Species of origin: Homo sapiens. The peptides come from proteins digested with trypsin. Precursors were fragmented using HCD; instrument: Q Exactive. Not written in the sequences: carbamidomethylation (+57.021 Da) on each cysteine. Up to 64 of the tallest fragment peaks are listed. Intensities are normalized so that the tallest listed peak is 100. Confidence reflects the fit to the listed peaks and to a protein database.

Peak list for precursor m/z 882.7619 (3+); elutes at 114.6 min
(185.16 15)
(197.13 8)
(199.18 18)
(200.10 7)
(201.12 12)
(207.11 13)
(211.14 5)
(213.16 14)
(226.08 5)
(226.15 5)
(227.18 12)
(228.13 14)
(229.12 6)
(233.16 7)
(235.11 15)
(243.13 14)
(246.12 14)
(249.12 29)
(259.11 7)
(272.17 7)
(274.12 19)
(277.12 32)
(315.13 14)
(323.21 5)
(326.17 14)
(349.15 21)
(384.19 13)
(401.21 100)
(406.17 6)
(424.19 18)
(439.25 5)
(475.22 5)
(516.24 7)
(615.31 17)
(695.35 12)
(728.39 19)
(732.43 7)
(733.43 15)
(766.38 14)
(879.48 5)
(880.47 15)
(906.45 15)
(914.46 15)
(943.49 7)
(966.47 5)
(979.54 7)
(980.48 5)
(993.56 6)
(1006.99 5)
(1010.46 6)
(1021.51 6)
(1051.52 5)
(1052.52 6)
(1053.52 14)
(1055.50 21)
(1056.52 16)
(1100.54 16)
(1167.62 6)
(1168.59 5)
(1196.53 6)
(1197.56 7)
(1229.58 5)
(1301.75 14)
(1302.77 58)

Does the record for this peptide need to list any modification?
No, there is none to report.

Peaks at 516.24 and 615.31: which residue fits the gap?
They sit 99.07 apart, and that matches valine (V) (residue mass 99.07).

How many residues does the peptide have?
It contains 21 residues.

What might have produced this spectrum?
EFFLPPKGWEWEGEWIVDPER (prob. 0.99)

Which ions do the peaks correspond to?
mz,ion
401.21,y3
516.24,y4
615.31,y5
728.39,y6
914.46,y7
1100.54,y9
1229.58,y10
1006.99,y16^2
1055.50,y17^2
277.12,b2
424.19,b3
384.19,y3-17
259.11,b2-18
406.17,b3-18
249.12,a2
323.21,PPK internal
695.35,PPKGWE internal